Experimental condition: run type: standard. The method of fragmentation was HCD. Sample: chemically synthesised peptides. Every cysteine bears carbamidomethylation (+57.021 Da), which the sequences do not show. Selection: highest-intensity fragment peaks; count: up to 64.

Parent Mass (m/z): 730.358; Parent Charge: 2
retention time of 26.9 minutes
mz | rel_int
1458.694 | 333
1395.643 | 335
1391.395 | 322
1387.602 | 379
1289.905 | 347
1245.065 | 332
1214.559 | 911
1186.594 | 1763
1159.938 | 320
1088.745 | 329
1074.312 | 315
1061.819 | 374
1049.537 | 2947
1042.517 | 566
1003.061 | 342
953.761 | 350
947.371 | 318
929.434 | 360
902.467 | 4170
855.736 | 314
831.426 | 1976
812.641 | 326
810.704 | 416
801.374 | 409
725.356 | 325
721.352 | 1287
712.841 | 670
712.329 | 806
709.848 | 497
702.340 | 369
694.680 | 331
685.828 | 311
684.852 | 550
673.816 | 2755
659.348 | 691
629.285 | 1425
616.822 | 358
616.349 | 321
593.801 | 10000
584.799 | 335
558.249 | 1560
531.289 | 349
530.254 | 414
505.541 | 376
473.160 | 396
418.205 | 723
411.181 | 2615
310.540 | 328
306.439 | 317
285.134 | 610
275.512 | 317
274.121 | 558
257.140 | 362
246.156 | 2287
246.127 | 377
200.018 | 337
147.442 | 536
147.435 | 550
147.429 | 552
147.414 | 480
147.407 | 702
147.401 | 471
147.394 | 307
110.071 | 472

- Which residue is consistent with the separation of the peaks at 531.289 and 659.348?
  A residue mass of 128.059, that of glutamine (Q), matches the observed gap of 128.059.

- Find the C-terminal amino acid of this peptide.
  That is arginine (R).

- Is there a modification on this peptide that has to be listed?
  The answer is no.

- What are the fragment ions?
  y2+ 246.156 | y4+ 418.205 | y5+ 531.289 | y6+ 659.348 | y8+ 831.426 | y9+ 902.467 | y10+ 1049.537 | y11+ 1186.594 | y11++ 593.801 | y12++ 673.816 | b2+ 274.121 | b3+ 411.181 | b4+ 558.249 | b5+ 629.285 | b7+ 801.374 | b8+ 929.434 | b9+ 1042.517 | b11+ 1214.559 | y11-H2O++ 584.799 | b6-H2O+ 712.329 | a2+ 246.127 | a4+ 530.254 | precursor-H2O++ 721.352 | int HF-CO 257.140 | int HF 285.134 | immonium H 110.071

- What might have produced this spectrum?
  ICHFATAQLGDAR [99%]

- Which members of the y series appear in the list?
  y2, y4, y5, y6, y8, y9, y10, y11 and y12.

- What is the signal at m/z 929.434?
  The peak at m/z 929.434 belongs to b8+, i.e. the first 8 residues (ICHFATAQ), charge 1+.